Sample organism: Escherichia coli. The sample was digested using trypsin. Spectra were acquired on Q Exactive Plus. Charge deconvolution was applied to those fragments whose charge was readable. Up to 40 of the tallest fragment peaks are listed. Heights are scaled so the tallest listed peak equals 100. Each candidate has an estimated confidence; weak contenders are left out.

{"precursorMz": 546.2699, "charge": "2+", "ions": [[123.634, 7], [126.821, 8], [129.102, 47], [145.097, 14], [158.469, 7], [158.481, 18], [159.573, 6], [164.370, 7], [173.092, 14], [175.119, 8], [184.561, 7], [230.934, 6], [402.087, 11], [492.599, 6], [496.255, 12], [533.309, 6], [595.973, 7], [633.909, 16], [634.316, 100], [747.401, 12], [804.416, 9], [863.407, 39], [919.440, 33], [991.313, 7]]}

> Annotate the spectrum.
ion	m/z
y1+	175.119
y6+	634.316
y7+	747.401
y8+	804.416
y9+	919.440
b2+	173.092
a2+	145.097

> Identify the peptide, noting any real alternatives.
ATDGLGTEATR (99%)

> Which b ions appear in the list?
b2.

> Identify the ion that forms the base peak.
Peak at m/z 634.316, assigned y6+: the last 6 residues (GTEATR), charge 1+.

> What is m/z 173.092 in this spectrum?
At m/z 173.092 the ion is b2+, which denotes the first 2 residues (AT), charge 1+.